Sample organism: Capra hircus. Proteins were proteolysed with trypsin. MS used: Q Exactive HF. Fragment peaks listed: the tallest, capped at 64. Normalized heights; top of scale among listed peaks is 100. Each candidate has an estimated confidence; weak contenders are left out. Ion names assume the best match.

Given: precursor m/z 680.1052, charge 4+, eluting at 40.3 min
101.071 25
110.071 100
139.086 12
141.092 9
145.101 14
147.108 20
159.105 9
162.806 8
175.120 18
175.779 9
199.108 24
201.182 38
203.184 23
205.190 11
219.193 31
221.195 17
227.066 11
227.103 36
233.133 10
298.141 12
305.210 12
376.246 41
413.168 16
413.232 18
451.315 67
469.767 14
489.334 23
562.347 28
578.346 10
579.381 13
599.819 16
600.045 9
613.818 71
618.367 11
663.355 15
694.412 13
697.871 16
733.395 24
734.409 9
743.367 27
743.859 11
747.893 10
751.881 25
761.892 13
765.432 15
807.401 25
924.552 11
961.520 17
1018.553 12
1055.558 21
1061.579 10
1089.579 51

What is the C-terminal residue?
That is lysine (K).

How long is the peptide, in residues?
Length: 19 residues.

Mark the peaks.
451.315 -> y1 +K(itraq8), 579.381 -> y2 +Q, 694.412 -> y3 +D, 765.432 -> y4 +A, 376.246 -> b1 +(itraq8)-A, 489.334 -> b2 +I, 618.367 -> b3 +E, 733.395 -> b4 +D, 961.520 -> b6 +LD, 1018.553 -> b7 +G, 1089.579 -> b8 +A, 613.818 -> b9^2 +H, 663.355 -> b10^2 +V, 743.367 -> b11^2 +C(cam), 807.401 -> b12^2 +Q, 562.347 -> y2-NH3, 1061.579 -> a8, 199.108 -> internal PE-CO, 227.103 -> internal PE, 298.141 -> internal PEA, 413.168 -> internal PEAD, 101.071 -> imm(Q), 110.071 -> imm(H), 305.210 -> cleaved tag

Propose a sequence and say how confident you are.
* (itraq8)-AIEDLDGAHVC(cam)QLPEADQK(itraq8) | 99%

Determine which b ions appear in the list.
b1, b2, b3, b4, b6, b7, b8, b9, b10, b11 and b12.

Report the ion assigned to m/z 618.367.
For m/z 618.367, the assignment is b3: the first 3 residues (AIE), charge 1+.

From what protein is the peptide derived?
Integrin beta (ITGB4, A0A452DST4), residues 460 to 478; the same sequence is also encoded elsewhere (other genes: 2).

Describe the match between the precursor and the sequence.
The calculated value is m/z 680.1061, and the resulting error is -1.3 ppm.